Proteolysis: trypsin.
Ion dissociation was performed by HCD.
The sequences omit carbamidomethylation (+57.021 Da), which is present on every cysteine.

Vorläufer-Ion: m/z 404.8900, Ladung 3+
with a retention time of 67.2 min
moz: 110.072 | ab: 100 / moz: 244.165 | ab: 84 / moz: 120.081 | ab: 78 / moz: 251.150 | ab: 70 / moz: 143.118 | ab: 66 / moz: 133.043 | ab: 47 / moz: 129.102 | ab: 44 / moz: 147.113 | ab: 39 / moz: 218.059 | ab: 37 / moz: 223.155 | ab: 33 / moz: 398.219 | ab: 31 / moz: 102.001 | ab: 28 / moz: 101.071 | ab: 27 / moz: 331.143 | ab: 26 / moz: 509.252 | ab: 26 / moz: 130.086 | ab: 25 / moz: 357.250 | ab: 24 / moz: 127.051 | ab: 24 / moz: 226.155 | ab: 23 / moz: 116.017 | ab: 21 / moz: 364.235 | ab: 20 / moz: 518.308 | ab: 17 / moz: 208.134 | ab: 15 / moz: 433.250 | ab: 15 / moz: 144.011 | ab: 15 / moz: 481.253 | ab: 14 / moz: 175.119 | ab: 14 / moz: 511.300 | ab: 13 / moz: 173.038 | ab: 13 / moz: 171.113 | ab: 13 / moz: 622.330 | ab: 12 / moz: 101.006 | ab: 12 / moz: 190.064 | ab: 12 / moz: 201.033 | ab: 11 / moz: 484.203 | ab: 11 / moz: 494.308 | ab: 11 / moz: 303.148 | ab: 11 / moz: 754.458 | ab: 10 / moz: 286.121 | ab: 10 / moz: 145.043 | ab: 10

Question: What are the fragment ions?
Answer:
  101.071 imm Q
  110.072 imm H
  120.081 imm F
  129.102 y1-H2O
  130.086 y1-NH3
  133.043 a1
  143.118 internal GI-CO
  147.113 y1
  171.113 internal GI
  190.064 a2
  218.059 b2
  223.155 internal LH-CO
  226.155 y2-H2O
  244.165 y2
  251.150 internal LH
  303.148 a3
  331.143 b3
  357.250 y3
  364.235 internal LHL
  398.219 internal FLH
  433.250 y7-NH3++
  494.308 y4
  511.300 internal FLHL
  754.458 y6

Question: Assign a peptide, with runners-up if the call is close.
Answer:
  CGIQFLHLPK [confident]